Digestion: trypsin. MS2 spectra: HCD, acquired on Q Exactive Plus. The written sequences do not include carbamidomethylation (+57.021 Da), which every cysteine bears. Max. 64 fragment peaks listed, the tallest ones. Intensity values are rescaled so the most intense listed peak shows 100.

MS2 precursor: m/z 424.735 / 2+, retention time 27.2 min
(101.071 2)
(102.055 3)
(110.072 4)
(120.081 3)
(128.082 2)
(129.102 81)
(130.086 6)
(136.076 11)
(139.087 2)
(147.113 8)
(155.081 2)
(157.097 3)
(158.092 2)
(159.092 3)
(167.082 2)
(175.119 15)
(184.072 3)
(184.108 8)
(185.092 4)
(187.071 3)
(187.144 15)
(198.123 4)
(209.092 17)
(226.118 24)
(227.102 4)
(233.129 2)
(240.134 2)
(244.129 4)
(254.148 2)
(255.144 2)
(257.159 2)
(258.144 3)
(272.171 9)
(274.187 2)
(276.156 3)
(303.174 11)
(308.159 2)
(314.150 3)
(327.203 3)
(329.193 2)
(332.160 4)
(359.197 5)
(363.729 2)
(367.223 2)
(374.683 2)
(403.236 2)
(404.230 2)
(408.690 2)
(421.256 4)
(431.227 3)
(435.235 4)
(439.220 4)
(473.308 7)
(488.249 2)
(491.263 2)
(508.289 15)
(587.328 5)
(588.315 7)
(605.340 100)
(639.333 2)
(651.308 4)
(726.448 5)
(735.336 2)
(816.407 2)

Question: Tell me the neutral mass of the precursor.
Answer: 847.455 Da = 2 × (m/z − 1.00728).

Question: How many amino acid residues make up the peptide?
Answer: 7 residues in total.

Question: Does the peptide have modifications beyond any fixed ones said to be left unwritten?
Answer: No, nothing to report.

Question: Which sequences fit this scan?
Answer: DKPSFVR
Match probability: 99%
Not ruled out: none close

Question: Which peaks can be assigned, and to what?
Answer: y5 605.340; b2-H2O 226.118; y1 175.119; y4 508.289; y5++ 303.174; y5-NH3 588.315; y5-H2O 587.328; y3 421.256; int(PSF) 332.160; int(PS) 185.092; b2 244.129; b2-NH3 227.102; Imm-F 120.081; int(PS-CO) 157.097; int(PSF-H2O) 314.150; int(PSFV) 431.227; y6++ 367.223; y1-NH3 158.092; y3-NH3 404.230; int(PS-H2O) 167.082; y2-NH3 257.159; y2 274.187; y4-NH3 491.263

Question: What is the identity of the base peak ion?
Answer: The ion y5 gives the peak at m/z 605.340; it corresponds to the last 5 residues (PSFVR), charge 1+.